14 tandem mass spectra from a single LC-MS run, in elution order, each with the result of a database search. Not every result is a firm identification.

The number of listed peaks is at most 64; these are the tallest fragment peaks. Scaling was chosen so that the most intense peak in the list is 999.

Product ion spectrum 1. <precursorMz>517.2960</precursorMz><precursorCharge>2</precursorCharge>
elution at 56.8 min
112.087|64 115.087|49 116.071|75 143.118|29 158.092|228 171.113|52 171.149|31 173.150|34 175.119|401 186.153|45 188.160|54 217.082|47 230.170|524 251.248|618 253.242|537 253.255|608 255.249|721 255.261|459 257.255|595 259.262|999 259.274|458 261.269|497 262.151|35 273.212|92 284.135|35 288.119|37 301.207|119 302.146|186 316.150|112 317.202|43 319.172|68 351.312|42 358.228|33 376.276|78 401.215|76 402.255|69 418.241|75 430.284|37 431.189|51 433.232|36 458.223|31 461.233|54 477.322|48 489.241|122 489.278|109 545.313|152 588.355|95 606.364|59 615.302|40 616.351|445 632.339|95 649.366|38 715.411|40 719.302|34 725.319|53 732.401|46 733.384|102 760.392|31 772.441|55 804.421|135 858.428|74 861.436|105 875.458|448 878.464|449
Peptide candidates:
1. [TMT6plex]-ATN[Deamidated]VVGSR, very likely, 90%
Precursor error: +0.8 ppm
Intensity explained: 24%
Measured neutral mass: 1032.577 Da
Order not shown by the fragments: N3-V4
Fragment ions:
mz,ion
112.087,imm R-NH3
158.092,y1-NH3
175.119,y1
230.170,intact tag
262.151,y2
273.212,a1
301.207,b1
302.146,y3-NH3
319.172,y3
401.215,y4-NH3
402.255,b2
418.241,y4
588.355,a4
616.351,b4
632.339,y6
733.384,y7
772.441,b6

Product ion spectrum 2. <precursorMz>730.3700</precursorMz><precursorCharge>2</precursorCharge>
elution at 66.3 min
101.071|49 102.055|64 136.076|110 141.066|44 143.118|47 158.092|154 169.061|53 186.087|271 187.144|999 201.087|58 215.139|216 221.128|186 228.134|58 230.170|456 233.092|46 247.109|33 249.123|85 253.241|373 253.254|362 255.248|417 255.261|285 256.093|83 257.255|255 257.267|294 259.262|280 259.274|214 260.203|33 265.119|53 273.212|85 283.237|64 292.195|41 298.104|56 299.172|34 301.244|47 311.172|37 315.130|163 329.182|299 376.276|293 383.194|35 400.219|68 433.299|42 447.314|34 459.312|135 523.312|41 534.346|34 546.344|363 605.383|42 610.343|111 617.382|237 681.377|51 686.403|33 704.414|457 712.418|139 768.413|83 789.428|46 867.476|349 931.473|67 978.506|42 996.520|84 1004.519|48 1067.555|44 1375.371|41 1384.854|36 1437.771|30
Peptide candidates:
1. TINAEYSASM[Oxidation]K[TMT6plex], near certain, 99%
Precursor error: +1.9 ppm
Intensity explained: 51%
Measured neutral mass: 1458.725 Da
Order not shown by the fragments: T1-I2
Fragment ions:
mz,ion
102.055,imm E
136.076,imm Y
187.144,a2
215.139,b2
230.170,intact tag
299.172,int INA
311.172,b3-H2O
315.130,int NAE
329.182,b3
376.276,y1
383.194,b4-NH3
400.219,b4
459.312,y2-CH4SO
523.312,y2
546.344,y3-CH4SO
610.343,y3
617.382,y4-CH4SO
681.377,y4
704.414,y5-CH4SO
768.413,y5
867.476,y6-CH4SO
931.473,y6
996.520,y7-CH4SO
1067.555,y8-CH4SO

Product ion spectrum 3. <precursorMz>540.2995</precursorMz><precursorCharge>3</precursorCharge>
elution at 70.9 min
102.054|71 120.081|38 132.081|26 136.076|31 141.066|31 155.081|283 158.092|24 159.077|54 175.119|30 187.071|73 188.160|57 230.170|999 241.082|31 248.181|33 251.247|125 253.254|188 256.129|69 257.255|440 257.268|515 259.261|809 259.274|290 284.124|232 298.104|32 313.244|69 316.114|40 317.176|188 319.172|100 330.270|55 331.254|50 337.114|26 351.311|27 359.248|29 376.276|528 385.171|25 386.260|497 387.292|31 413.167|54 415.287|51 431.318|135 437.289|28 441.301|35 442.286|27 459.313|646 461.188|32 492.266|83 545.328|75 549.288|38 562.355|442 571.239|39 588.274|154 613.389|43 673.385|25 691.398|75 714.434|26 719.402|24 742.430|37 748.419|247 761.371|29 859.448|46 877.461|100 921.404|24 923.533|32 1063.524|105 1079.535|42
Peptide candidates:
1. TK[TMT6plex]PGEEGEWK[TMT6plex], near certain, 99%
Precursor error: -0.1 ppm
Intensity explained: 46%
Measured neutral mass: 1617.877 Da
Order not shown by the fragments: T1-K2
Fragment ions:
mz,ion
102.054,imm E
230.170,intact tag
284.124,int PGE
298.104,int GEE-H2O
316.114,int GEE
359.248,y1-NH3
376.276,y1
413.167,int PGEE
431.318,a2
441.301,b2-H2O
442.286,b2-NH3
459.313,b2
545.328,y2-NH3
562.355,y2
613.389,b4
673.385,y3-H2O
691.398,y3
714.434,a5
742.430,b5
748.419,y4
859.448,y5-H2O
877.461,y5
1063.524,y7

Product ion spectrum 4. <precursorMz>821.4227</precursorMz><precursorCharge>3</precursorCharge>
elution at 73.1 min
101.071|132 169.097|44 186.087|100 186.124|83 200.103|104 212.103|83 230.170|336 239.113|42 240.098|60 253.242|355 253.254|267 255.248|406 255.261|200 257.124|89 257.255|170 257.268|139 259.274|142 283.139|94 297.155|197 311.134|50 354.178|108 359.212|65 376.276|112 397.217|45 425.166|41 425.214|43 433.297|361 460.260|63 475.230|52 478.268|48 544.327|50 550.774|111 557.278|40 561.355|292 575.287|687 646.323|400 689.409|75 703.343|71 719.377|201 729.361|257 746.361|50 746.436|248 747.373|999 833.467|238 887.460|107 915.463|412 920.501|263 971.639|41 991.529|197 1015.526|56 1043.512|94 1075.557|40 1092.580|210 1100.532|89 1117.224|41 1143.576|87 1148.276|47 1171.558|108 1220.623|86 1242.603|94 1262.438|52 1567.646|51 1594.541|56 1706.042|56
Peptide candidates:
1. [TMT6plex]-ETN[Deamidated]ATPAQGAAQTASSGQQGK[TMT6plex], near certain, 99%
Precursor error: +0.5 ppm
Intensity explained: 69%
Measured neutral mass: 2461.246 Da
Order not shown by the fragments: P6-A7
Fragment ions:
mz,ion
101.071,imm Q
169.097,int PA
186.087,int QG
200.103,int AQ
230.170,intact tag
257.124,int QQ
297.155,int PAQ
354.178,int PAQG
359.212,b1
376.276,y1
425.214,int PAQGA
433.297,y2
460.260,b2
544.327,y3-NH3
557.278,b3-H2O
561.355,y3
575.287,b3
646.323,b4
689.409,y4
719.377,a5
729.361,b5-H2O
746.436,y5
747.373,b5
833.467,y6
887.460,a7
915.463,b7
920.501,y7
991.529,y8
1015.526,a8
1043.512,b8
1075.557,y9-NH3
1092.580,y9
1100.532,b9
1220.623,y10
1242.603,b11

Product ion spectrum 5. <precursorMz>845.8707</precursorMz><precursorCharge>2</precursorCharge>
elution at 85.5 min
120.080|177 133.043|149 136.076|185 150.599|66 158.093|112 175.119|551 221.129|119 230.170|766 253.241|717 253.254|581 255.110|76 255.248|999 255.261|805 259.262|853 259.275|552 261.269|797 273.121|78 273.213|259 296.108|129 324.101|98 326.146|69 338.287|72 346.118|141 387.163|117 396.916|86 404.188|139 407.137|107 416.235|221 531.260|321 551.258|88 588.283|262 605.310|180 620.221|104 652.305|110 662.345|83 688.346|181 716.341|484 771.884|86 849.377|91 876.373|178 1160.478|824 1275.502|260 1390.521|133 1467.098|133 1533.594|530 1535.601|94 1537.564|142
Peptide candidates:
1. [TMT6plex]-ADDGQC[Carbamidomethyl]YTFGGDR, near certain, 99%
Precursor error: +0.7 ppm
Intensity explained: 43%
Measured neutral mass: 1689.727 Da
Order not shown by the fragments: G10-D12
Fragment ions:
mz,ion
120.080,imm F
133.043,imm C(cam)
136.076,imm Y
158.093,y1-NH3
175.119,y1
230.170,intact tag
273.121,y2-NH3
273.213,a1
346.118,int GQC[Carbamidomethyl]
387.163,y4-NH3
404.188,y4
416.235,b2
531.260,b3
551.258,y5
588.283,b4
652.305,y6
688.346,a5
716.341,b5
876.373,b6
1160.478,y10
1275.502,y11
1390.521,y12

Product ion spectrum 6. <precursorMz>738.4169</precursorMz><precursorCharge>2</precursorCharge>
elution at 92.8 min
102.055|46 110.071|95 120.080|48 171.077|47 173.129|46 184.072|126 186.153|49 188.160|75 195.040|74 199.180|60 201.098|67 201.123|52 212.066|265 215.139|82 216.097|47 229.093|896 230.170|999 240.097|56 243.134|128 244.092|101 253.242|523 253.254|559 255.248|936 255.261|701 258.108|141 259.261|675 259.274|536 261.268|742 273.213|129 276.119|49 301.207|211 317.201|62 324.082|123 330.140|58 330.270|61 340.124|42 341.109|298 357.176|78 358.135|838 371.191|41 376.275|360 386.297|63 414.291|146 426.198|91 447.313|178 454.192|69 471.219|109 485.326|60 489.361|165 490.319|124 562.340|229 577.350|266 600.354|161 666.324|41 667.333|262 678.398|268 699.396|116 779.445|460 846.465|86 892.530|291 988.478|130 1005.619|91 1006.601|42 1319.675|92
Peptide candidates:
1. NNELLITTSNK[TMT6plex], near certain, 99%
Precursor error: -0.1 ppm
Intensity explained: 40%
Measured neutral mass: 1474.819 Da
Order not shown by the fragments: none
Fragment ions:
mz,ion
102.055,imm E
201.098,a2
212.066,b2-NH3
229.093,b2
230.170,intact tag
330.140,a3
340.124,b3-H2O
341.109,b3-NH3
357.176,int NEL
358.135,b3
376.275,y1
454.192,b4-NH3
471.219,b4
490.319,y2
577.350,y3
678.398,y4
779.445,y5
892.530,y6
1005.619,y7

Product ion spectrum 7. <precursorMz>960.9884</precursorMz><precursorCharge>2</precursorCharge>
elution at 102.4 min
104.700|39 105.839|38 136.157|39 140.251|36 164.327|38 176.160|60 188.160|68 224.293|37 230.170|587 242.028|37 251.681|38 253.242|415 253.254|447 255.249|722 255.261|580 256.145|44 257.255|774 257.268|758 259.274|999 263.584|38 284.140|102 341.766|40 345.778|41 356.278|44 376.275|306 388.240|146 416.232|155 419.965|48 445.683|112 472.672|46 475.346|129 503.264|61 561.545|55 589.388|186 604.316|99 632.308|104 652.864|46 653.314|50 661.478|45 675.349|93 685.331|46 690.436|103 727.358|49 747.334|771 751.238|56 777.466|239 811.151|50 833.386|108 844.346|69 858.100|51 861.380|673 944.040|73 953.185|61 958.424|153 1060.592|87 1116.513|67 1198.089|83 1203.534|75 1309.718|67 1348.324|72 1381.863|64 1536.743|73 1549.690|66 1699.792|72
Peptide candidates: no peptide assigned
Measured neutral mass: 1919.962 Da

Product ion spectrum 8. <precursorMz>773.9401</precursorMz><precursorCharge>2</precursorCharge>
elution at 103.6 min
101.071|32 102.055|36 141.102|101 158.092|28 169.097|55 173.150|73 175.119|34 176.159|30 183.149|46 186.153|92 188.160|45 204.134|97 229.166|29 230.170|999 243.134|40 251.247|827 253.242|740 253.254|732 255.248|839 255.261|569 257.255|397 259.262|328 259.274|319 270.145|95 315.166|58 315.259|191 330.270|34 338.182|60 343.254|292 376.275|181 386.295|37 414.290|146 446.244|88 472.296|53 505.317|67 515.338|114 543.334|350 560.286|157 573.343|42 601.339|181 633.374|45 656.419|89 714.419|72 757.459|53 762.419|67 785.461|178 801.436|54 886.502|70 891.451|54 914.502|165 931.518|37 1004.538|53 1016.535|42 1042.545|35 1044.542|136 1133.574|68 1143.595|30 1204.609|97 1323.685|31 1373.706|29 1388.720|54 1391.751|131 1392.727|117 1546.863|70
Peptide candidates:
1. [TMT6plex]-LAEIEEQEK[TMT6plex], near certain, 99%
Precursor error: +0.0 ppm
Intensity explained: 34%
Measured neutral mass: 1545.866 Da
Order not shown by the fragments: none
Fragment ions:
mz,ion
101.071,imm Q
102.055,imm E
230.170,intact tag
315.259,a1
343.254,b1
376.275,y1
386.295,a2
414.290,b2
505.317,y2
515.338,a3
543.334,b3
633.374,y3
656.419,b4
757.459,a5
762.419,y4
785.461,b5
886.502,a6
891.451,y5
914.502,b6
1004.538,y6
1042.545,b7
1133.574,y7
1204.609,y8
1546.863,precursor

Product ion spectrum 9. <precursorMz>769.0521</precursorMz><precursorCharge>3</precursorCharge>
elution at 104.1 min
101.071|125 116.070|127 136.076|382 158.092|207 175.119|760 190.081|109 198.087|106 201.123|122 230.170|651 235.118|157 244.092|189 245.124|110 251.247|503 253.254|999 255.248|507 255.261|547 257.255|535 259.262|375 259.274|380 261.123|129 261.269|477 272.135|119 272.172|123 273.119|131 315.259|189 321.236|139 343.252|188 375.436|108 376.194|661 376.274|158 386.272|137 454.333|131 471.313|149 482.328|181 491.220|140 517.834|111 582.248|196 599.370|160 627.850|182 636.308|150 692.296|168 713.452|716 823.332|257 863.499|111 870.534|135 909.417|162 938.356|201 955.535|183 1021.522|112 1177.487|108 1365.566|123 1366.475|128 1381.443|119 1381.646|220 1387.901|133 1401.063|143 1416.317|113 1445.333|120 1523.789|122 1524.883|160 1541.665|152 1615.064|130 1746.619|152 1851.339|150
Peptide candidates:
1. [TMT6plex]-RIVN[Deamidated]GQLQDIDMNSN[Deamidated]SNR, very likely, 95%
Precursor error: +0.6 ppm
Intensity explained: 30%
Measured neutral mass: 2304.134 Da
Order not shown by the fragments: I2-N4, G5-D9, N13-S14, S16-N17
Fragment ions:
mz,ion
101.071,imm Q
158.092,y1-NH3
175.119,y1
230.170,intact tag
272.135,y2-NH3
376.194,y3
386.272,b1
482.328,b2-NH3
491.220,y4
627.850,b9^2
692.296,y6
713.452,b4
823.332,y7
938.356,y8

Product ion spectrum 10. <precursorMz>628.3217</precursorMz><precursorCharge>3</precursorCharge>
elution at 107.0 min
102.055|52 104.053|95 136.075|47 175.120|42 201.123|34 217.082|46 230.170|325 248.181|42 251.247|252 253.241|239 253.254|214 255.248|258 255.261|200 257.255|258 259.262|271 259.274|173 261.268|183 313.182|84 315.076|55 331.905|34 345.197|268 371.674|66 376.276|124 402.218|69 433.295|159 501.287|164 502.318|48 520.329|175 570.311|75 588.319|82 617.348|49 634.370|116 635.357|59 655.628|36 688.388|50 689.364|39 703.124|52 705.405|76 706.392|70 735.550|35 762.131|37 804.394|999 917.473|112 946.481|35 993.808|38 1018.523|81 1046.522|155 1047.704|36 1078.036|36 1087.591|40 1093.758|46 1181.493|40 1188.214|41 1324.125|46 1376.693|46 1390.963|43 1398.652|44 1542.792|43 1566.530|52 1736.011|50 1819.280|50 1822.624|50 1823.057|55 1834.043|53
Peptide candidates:
1. [TMT6plex]-N[Deamidated]GVSTDIEMAN[Deamidated]SGK[TMT6plex], near certain, 98%
Precursor error: +2.0 ppm
Intensity explained: 47%
Measured neutral mass: 1881.943 Da
Order not shown by the fragments: none
Fragment ions:
mz,ion
102.055,imm E
104.053,imm M
217.082,int TD
230.170,intact tag
345.197,b1
376.276,y1
402.218,b2
433.295,y2
501.287,b3
502.318,y3-H2O
520.329,y3
570.311,b4-H2O
588.319,b4
617.348,y4-H2O
635.357,y4
688.388,y5-H2O
689.364,b5
706.392,y5
804.394,b6
917.473,b7
1018.523,a8
1046.522,b8

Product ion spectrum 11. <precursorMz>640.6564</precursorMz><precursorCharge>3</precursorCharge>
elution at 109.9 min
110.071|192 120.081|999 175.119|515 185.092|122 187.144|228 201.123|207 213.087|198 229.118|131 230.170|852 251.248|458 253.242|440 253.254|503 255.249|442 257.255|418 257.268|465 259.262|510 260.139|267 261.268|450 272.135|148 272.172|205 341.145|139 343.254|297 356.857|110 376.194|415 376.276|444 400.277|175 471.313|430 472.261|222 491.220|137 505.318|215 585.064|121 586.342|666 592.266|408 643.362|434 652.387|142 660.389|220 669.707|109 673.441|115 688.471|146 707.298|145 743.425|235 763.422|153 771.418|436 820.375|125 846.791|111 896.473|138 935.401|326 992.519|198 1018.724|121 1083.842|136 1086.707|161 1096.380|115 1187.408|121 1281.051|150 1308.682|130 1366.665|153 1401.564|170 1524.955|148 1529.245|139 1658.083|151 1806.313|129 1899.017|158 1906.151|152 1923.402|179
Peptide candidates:
1. [TMT6plex]-IGAN[Deamidated]GQTIDIDTN[Deamidated]SNR, near certain, 98%
Precursor error: +2.0 ppm
Intensity explained: 34%
Measured neutral mass: 1918.947 Da
Order not shown by the fragments: T7-I8, S14-N15
Fragment ions:
mz,ion
175.119,y1
230.170,intact tag
272.135,y2-NH3
343.254,b1
376.194,y3
400.277,b2
471.313,b3
491.220,y4
586.342,b4
592.266,y5
643.362,b5
707.298,y6
743.425,a6
771.418,b6
820.375,y7
935.401,y8

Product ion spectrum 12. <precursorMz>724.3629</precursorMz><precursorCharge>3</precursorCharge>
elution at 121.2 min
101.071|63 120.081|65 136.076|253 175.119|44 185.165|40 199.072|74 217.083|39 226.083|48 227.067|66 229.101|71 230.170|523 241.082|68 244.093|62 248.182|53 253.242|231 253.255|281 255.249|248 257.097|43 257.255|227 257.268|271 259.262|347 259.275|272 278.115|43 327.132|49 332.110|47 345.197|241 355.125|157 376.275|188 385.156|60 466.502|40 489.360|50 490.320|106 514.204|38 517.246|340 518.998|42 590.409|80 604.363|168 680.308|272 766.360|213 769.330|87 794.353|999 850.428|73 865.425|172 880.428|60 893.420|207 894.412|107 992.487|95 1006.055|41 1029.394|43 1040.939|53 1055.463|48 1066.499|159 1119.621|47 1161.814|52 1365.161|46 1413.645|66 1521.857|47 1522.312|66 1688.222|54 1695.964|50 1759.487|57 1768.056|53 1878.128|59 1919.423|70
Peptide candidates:
1. [TMT6plex]-N[Deamidated]GDYNVVIN[Deamidated]TDMNNK[TMT6plex], near certain, 99%
Precursor error: +2.3 ppm
Intensity explained: 49%
Measured neutral mass: 2170.067 Da
Order not shown by the fragments: G2-D3, N9-T10, D11-M12
Fragment ions:
mz,ion
136.076,imm Y
230.170,intact tag
332.110,int N[Deamidated]TD
345.197,b1
376.275,y1
490.320,y2
517.246,b3
604.363,y3
680.308,b4
766.360,a5
794.353,b5
850.428,y5
865.425,a6
893.420,b6
992.487,b7
1066.499,y7

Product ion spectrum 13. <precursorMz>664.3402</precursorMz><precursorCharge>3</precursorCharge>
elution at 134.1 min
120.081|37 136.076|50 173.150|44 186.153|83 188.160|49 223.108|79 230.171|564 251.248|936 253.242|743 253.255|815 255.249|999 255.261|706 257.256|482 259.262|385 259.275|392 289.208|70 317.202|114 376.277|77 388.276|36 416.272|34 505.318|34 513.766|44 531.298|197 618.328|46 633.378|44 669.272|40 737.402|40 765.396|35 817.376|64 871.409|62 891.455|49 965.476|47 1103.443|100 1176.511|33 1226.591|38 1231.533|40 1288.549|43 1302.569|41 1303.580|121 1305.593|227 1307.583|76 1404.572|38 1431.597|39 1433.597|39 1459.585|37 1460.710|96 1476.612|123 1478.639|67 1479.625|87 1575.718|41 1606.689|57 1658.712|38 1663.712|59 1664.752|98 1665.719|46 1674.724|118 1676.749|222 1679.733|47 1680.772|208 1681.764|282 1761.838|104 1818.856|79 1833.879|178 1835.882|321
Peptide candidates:
1. [TMT6plex]-SVDSFAEIEEQEK[TMT6plex] with a sodium ion in place of a proton (+21.982 Da) (unlocalised), toss-up, 40%
Measured neutral mass: 1989.999 Da
Fragment ions:
mz,ion
120.081,imm F
230.171,intact tag
289.208,a1
317.202,b1
376.277,y1
388.276,a2
416.272,b2
505.318,y2
513.766,y6^2
531.298,b3
618.328,b4
633.378,y3
737.402,a5
765.396,b5
965.476,b7
1460.710,y10
1575.718,y11

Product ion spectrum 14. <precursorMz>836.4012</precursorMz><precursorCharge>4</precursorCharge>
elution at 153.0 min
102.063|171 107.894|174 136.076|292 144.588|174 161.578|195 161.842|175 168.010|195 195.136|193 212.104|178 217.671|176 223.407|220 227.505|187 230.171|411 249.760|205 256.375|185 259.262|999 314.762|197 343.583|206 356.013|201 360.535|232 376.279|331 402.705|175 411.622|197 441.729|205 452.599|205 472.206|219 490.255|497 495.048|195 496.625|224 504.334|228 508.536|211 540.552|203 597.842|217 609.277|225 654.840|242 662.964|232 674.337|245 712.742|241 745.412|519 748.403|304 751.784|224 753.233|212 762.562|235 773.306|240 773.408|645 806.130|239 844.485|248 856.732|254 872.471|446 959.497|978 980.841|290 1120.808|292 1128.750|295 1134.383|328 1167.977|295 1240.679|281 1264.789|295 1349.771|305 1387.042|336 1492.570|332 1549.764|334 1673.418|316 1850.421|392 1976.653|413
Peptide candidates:
1. [TMT6plex]-MEPSVVGDC[Carbamidomethyl]ETTYNIETDIPNEDQK[TMT6plex], very likely, 90%
Precursor error: +2.2 ppm
Intensity explained: 28%
Measured neutral mass: 3341.576 Da
Order not shown by the fragments: M1-E2, P3-S4, G7-I19, P20-N21, E22-D23
Fragment ions:
mz,ion
136.076,imm Y
230.171,intact tag
376.279,y1
490.255,b2
504.334,y2
674.337,b4
745.412,a5
748.403,y4
773.408,b5
844.485,a6
872.471,b6
959.497,y6

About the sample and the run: Organism: Mytilus galloprovincialis. Proteolysis was carried out with trypsin. Acquisition was done on LTQ Orbitrap Elite.